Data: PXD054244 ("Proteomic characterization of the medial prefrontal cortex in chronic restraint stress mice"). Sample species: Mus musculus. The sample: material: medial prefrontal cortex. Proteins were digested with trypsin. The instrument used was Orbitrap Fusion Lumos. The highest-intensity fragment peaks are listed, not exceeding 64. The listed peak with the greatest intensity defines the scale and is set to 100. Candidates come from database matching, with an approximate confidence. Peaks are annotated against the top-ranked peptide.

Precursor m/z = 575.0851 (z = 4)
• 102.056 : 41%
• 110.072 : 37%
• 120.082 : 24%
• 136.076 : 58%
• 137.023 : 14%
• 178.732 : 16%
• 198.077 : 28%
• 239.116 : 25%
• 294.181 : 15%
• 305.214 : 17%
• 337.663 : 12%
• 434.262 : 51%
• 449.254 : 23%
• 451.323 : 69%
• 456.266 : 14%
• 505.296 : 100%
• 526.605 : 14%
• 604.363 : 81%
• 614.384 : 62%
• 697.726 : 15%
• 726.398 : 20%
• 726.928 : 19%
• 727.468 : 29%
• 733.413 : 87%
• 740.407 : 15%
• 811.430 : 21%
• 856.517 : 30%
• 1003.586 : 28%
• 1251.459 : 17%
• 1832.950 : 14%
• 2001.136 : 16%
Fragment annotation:
451.323: y1
614.384: y2
727.468: y3
856.517: y4
1003.586: y5
434.262: b1
505.296: b2
604.363: b3
733.413: b4
239.116: internal TH
449.254: internal PLTH
102.056: Imm-E
110.072: Imm-H
120.082: Imm-F
136.076: Imm-Y
305.214: intact tag
Peptide matches:
* [+304.2071]-EAVELPLTHFELYK[+304.2071] | 99%
Mods: a TMTpro tag on the N-terminus and a TMTpro tag on K14; Molecular formula: C96[13C]14H171N19[15N]4O29; Explained intensity: 75%; Cleavages seen: 9 of 13; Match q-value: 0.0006; Source protein: 26S proteasome regulatory subunit 6B (Psmc4, P54775); Precursor neutral mass: 2296.311 Da